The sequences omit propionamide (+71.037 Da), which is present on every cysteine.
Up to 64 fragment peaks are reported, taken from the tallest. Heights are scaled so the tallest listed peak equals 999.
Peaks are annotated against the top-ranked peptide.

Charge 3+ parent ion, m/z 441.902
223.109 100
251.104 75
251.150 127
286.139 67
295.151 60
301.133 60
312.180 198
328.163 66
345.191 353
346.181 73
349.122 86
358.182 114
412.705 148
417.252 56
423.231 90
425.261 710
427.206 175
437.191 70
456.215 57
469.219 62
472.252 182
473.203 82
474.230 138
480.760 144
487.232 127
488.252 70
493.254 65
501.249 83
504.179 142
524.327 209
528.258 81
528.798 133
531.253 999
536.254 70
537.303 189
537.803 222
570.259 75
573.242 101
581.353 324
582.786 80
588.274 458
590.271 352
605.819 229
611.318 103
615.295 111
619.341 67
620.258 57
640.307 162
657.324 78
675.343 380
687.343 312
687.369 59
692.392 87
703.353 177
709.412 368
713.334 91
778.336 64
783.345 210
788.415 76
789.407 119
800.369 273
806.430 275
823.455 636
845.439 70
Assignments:
312.180 → y2
425.261 → y3
524.327 → y4
581.353 → y5
709.412 → y6
823.455 → y7
480.760 → y8++
537.303 → y9++
251.104 → b2
501.249 → b4
615.295 → b5
800.369 → b7
295.151 → y2-NH3
692.392 → y6-NH3
806.430 → y7-NH3
472.252 → y8-NH3++
346.181 → b3-H2O
783.345 → b7-NH3
223.109 → a2
251.150 → int(LH)
437.191 → int(HNQG)
493.254 → int(LHNQ)
528.258 → int(YLHN)
537.803 → y9++ isotope
Candidate sequences:
1. SYLHNQGVIHR, 99%
Modified residues: none
Formula: C58H90N20O16
Theoretical neutral mass: 1322.6844 Da
Explained intensity: 44%
Cleavages seen: 8 of 10
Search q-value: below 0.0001
From protein: Serine/threonine-protein kinase PAK 5 (PAK5, Q9P286)
Position in protein: 557-567
Species: Homo sapiens
Residues whose order the peaks leave open: S1-Y2, H10-R11

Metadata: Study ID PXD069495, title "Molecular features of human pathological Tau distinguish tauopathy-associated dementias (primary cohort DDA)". Material from Homo sapiens was analysed. Recorded for this sample: material: cerebral cortex; clinical group: chronic traumatic encephalopathy; extract: sarkosyl-insoluble fraction. The digestion used trypsin. MS instrument: timsTOF Pro.